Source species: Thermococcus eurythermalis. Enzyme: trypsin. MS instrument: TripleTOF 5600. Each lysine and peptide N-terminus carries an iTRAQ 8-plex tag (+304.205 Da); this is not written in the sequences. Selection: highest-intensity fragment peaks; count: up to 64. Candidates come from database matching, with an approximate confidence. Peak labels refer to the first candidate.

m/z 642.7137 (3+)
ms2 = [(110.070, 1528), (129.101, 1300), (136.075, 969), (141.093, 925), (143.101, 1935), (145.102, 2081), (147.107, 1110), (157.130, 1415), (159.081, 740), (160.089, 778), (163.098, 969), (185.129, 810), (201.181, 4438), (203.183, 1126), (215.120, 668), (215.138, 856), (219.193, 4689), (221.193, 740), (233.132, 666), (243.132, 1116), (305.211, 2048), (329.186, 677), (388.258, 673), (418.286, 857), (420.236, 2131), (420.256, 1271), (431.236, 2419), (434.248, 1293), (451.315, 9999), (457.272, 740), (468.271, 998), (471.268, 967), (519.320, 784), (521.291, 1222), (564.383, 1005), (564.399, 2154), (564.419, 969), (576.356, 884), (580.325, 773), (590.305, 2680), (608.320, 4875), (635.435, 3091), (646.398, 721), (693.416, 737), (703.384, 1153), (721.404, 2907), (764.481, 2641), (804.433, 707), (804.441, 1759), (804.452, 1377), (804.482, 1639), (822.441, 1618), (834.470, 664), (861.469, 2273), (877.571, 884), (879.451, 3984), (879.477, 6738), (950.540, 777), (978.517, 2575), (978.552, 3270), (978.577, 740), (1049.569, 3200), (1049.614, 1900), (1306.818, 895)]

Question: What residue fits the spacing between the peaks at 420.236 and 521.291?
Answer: The separation is 101.055, consistent with threonine (T) at residue mass 101.048.

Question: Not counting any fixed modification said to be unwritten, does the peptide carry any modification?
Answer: No, none to report.

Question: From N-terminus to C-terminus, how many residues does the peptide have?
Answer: The peptide is 13 residues long.

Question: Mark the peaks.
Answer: 451.315 y1, 564.399 y2, 635.435 y3, 764.481 y4, 877.571 y5, 420.236 b1, 521.291 b2, 608.320 b3, 721.404 b4, 822.441 b5, 879.477 b6, 978.552 b7, 1049.569 b8, 590.305 b3-H2O, 703.384 b4-H2O, 804.441 b5-H2O, 861.469 b6-H2O, 580.325 a3, 950.540 a7, 185.129 int AI, 215.138 int IT, 243.132 int IE, 305.211 whole tag

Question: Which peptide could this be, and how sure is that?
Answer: DTSITGVAIEALK (confidence 99%)